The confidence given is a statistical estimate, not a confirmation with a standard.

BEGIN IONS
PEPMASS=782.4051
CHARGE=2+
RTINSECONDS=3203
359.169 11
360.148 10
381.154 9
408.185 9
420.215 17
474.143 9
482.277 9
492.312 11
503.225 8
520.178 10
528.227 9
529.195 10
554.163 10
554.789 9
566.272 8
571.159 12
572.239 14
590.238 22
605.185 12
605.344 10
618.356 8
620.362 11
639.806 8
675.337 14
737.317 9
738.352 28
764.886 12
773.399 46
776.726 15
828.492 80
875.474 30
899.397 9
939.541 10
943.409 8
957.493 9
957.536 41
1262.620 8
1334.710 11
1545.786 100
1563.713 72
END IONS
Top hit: QTFTEEPITQTIR
Confidence in the match: 90%
PTMs: none
Elemental formula: C68H110N18O24
Theoretical neutral mass: 1562.7940 Da
Mass error: +1.0 ppm
Explained intensity: 31%
Cleavages seen: 4 of 12
Protein match: Predicted Zn-dependent peptidase (SAMN05444388_101390, A0A1M6R2U3)
Residues: 236-248
Peak annotations:
b3-H2O 359.169
b5-NH3 590.238
y5 618.356
p-H2O^2 773.399
y7 828.492
y8-H2O 939.541
y8 957.536
y11 1334.710

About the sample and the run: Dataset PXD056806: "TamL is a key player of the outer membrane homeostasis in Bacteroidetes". Sample organism: Flavobacterium johnsoniae. Outer membrane or OMV proteins digested by FASP with trypsin; nanoLC (C18 Aurora 25 cm, 60 min gradient) on timsTOF Pro with DDA-PASEF. Proteolysis was carried out with trypsin. Data acquired on timsTOF Pro.